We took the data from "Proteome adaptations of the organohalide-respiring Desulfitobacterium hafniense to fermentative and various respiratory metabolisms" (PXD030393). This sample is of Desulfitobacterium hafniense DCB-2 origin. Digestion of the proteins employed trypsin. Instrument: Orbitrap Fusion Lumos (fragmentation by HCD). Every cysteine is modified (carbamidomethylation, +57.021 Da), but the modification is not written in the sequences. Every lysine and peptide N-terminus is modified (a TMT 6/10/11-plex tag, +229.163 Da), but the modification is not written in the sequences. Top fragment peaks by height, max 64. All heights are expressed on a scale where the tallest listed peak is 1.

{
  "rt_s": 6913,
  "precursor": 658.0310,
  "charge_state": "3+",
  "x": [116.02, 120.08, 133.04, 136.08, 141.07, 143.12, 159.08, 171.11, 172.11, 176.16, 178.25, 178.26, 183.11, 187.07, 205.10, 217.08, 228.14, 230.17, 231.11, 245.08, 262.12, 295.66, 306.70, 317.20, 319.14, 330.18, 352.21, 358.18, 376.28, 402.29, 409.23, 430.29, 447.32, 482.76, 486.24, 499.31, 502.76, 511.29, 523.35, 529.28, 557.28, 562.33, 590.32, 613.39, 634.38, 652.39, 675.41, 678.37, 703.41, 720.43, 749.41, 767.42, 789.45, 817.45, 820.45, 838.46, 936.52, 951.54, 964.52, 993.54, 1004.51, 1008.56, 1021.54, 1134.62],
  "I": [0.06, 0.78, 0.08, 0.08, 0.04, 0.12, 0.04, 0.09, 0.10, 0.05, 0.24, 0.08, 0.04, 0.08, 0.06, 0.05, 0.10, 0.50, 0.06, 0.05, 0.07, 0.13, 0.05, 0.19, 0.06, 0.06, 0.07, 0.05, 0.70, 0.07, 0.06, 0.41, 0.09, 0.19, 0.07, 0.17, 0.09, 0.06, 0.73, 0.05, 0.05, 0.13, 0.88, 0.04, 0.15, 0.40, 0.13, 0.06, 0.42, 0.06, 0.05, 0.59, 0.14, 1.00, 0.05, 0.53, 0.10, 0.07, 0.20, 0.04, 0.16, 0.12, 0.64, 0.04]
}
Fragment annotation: {"376.28": "y1+", "523.35": "y2+", "652.39": "y3+", "767.42": "y4+", "838.46": "y5+", "951.54": "y6+", "1008.56": "y7+", "317.20": "b1+", "430.29": "b2+", "590.32": "b3+", "703.41": "b4+", "817.45": "b5+", "964.52": "b6+", "1021.54": "b7+", "1134.62": "b8+", "634.38": "y3-H2O+", "749.41": "y4-H2O+", "820.45": "y5-H2O+", "1004.51": "b7-NH3+", "402.29": "a2+", "562.33": "a3+", "675.41": "a4+", "789.45": "a5+", "936.52": "a6+", "993.54": "a7+", "143.12": "int. GL-CO", "159.08": "int. AD-CO", "171.11": "int. GL", "187.07": "int. AD", "205.10": "int. FG", "217.08": "int. DE-CO", "228.14": "int. LN", "245.08": "int. DE", "262.12": "int. NF", "319.14": "int. NFG", "120.08": "imm. F", "133.04": "imm. C(cam)", "230.17": "cleaved tag"}
Call: SICLNFGLADEFK (0.99)
Modifications: only the fixed ones; Calculated monoisotopic mass: 1971.0541 Da; Precursor mass error: +8.6 ppm; Intensity explained: 83%; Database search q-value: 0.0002; Protein: Glutamine--tRNA ligase (glnS, B8G0E0); Protein's organism: Desulfitobacterium hafniense; Residues the ladder does not order: none